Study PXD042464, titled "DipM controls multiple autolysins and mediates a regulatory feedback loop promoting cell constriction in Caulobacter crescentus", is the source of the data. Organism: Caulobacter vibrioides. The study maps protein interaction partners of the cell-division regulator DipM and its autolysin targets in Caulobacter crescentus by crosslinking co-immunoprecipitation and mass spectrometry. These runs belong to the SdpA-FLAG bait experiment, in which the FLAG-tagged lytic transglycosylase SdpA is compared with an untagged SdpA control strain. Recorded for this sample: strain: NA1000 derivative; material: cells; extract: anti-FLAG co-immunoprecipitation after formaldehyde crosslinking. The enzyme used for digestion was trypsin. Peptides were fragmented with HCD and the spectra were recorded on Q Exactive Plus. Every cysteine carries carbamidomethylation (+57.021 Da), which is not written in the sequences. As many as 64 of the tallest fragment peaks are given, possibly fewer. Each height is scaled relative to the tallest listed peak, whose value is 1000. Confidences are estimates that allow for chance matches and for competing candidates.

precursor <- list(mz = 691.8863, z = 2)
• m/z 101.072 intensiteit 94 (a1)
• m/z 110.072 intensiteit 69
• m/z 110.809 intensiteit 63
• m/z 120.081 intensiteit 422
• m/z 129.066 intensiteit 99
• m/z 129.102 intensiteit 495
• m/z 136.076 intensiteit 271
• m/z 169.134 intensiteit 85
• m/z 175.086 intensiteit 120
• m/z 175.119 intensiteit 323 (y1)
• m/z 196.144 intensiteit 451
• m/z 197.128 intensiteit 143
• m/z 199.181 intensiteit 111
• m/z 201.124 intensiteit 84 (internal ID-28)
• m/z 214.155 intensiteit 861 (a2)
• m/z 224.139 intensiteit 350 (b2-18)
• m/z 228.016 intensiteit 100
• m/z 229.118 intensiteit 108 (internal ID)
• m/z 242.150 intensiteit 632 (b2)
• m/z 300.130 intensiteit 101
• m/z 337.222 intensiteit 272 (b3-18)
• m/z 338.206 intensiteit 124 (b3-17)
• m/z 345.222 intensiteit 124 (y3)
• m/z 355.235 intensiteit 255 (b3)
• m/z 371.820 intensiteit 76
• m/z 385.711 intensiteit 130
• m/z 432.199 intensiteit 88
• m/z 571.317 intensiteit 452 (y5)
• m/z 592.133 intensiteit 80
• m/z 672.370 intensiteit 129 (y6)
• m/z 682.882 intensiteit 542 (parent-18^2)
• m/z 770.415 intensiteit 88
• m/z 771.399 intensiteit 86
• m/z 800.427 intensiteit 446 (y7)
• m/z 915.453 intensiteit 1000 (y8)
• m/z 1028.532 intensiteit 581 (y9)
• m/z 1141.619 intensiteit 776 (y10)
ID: QILIDQTPEGLR - 0.99
PTMs: none
Calculated monoisotopic mass: 1381.7565 Da
Explained intensity: 70%
Bonds covered: 8 of 11
Species: Caulobacter vibrioides
Neutral mass: 1381.758 Da
Order not shown by the fragments: Q1-I2, P8-E9, G10-L11